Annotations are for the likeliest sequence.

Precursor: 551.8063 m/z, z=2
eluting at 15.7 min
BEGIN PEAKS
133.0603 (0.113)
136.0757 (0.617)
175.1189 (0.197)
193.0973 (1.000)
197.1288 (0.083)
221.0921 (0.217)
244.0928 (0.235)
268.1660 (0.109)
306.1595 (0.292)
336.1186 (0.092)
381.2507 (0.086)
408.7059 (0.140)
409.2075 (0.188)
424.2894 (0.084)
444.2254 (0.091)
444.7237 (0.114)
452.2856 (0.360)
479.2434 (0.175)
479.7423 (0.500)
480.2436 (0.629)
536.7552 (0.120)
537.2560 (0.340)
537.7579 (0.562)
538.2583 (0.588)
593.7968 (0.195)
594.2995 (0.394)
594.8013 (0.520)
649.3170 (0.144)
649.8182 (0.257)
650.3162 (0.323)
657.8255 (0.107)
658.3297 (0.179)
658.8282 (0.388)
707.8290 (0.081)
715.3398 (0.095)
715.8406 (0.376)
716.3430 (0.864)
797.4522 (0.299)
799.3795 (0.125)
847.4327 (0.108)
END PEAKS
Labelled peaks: y1 175.12; y2 306.16; y7 847.43; b7 797.45
Rank 1: VREVIAEMR, 0.90
Mods: none; Molecular formula: C46H83N15O14S; Calculated monoisotopic mass: 1101.5965 Da; Intensity explained: 8%; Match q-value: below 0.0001; Protein: Uncharacterized protein (Amuc_0715, B2UQ17); Position in protein: 60-68; Taxon: Akkermansia muciniphila; Observed mass: 1101.598 Da

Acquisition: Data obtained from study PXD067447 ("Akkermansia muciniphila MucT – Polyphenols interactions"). Species sampled: Akkermansia muciniphila ATCC BAA-835. enzyme=trypsin. The instrument was Orbitrap Exploris 480, and the fragmentation method was HCD.